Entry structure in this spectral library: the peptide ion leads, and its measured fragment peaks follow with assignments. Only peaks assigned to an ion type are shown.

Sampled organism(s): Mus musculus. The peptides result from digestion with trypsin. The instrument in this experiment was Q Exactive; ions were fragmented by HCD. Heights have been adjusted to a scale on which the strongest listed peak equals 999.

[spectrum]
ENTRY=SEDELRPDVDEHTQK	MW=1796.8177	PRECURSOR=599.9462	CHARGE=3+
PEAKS
129.102 | 86 = y1-H2O
130.086 | 35 = y1-NH3
147.113 | 61 = y1
189.087 | 817 = a2
199.071 | 33 = b2-H2O
213.087 | 24 = internal PD
217.082 | 458 = b2
227.066 | 24 = internal ED-H2O
230.114 | 38 = internal TQ
245.077 | 72 = internal ED
257.163 | 58 = y2-H2O
258.144 | 94 = y2-NH3
267.109 | 30 = internal EH
275.172 | 73 = y2
312.659 | 39 = y5-H2O++
314.099 | 23 = b3-H2O
321.664 | 22 = y5++
332.108 | 87 = b3
376.219 | 149 = y3
428.715 | 29 = y7++
495.267 | 21 = y4-H2O
513.280 | 73 = y4
514.265 | 71 = internal DELR
534.748 | 31 = y9++
612.802 | 67 = y10++
624.310 | 48 = y5-H2O
642.321 | 119 = y5
660.341 | 54 = y11-H2O++
669.344 | 206 = y11++
724.860 | 64 = y12-H2O++
725.359 | 68 = y12-NH3++
730.343 | 31 = b6
733.866 | 186 = y12++
757.348 | 67 = y6
782.375 | 222 = y13-H2O++
791.379 | 999 = y13++
846.896 | 90 = y14-H2O++
855.901 | 82 = y14++
856.407 | 120 = y14++ 13C
942.420 | 62 = b8
1050.487 | 21 = y9-H2O
1051.475 | 41 = y9-NH3
1068.495 | 80 = y9
1156.507 | 40 = b10
Match probability: 99%

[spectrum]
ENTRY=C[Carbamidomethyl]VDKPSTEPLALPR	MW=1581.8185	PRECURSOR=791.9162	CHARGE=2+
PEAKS
133.043 | 37 = a1
175.119 | 28 = y1
209.091 | 17 = internal EP-H2O
227.101 | 14 = internal EP
232.111 | 361 = a2
244.129 | 197 = internal DK
255.145 | 35 = y2-NH3
260.106 | 176 = b2
272.172 | 60 = y2
282.179 | 11 = internal PLA
357.121 | 25 = b3-H2O
375.133 | 224 = b3
385.256 | 32 = y3
415.182 | 16 = internal PSTE
456.291 | 14 = y4
485.219 | 16 = b4-H2O
503.228 | 44 = b4
540.806 | 27 = y10++
595.850 | 15 = y11-H2O++
596.346 | 18 = y11-NH3++
600.278 | 20 = b5
604.853 | 118 = y11++
666.429 | 166 = y6
696.344 | 13 = b13-NH3++
711.900 | 15 = y13++
782.912 | 70 = prec-H2O++
795.468 | 34 = y7
896.519 | 39 = y8
917.402 | 19 = b8
983.550 | 94 = y9
1062.590 | 16 = y10-H2O
1063.593 | 20 = y10-H2O 13C
1080.604 | 999 = y10
1208.705 | 41 = y11
1311.649 | 23 = b12
1323.730 | 77 = y12
Match probability: 99%

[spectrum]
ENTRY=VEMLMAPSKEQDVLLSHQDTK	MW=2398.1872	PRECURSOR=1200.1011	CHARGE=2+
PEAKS
201.123 | 62 = a2
217.136 | 54 = internal ML-CO
229.118 | 360 = b2
245.131 | 92 = internal ML
248.161 | 77 = y2
261.090 | 40 = internal EM
313.188 | 104 = internal PSK
316.170 | 38 = internal LMA
360.159 | 534 = b3
363.188 | 66 = y3
374.176 | 86 = internal EML
376.173 | 68 = internal MLM
381.154 | 47 = internal HQD
455.228 | 33 = b4-H2O
468.186 | 58 = internal SHQD
473.242 | 367 = b4
491.250 | 169 = y4
505.217 | 72 = internal EMLM
604.285 | 116 = b5
628.306 | 264 = y5
675.320 | 199 = b6
685.312 | 45 = internal PSKEQD
697.329 | 64 = y6-H2O
715.337 | 480 = y6
828.420 | 257 = y7
853.938 | 55 = y15-H2O++
862.941 | 303 = y15++
889.966 | 37 = y16-NH3++
898.463 | 235 = y16++
941.508 | 195 = y8
963.994 | 110 = y17++
1019.006 | 54 = b18++
1040.574 | 202 = y9
1068.021 | 34 = b19-NH3++
1076.527 | 227 = b19++
1077.025 | 378 = y19-H2O++
1086.041 | 114 = y19++
1116.547 | 67 = b10
1118.551 | 65 = b20-NH3++
1155.593 | 99 = y10
1191.099 | 109 = prec-H2O++
1191.597 | 325 = prec-NH3++
1244.607 | 34 = b11
1266.635 | 42 = y11-NH3
1283.673 | 87 = y11
1359.624 | 102 = b12
1360.635 | 103 = b12 13C
1412.697 | 126 = y12
1458.689 | 44 = b13
1540.794 | 66 = y13
1571.766 | 40 = b14
1627.832 | 97 = y14
1684.868 | 116 = b15
1706.861 | 123 = y15-H2O
1724.881 | 999 = y15
1771.887 | 62 = b16
1777.919 | 38 = y16-H2O
1778.896 | 36 = y16-NH3
1795.913 | 297 = y16
1891.920 | 33 = b17-NH3
1908.926 | 59 = b17
1926.952 | 112 = y17
Match probability: 99%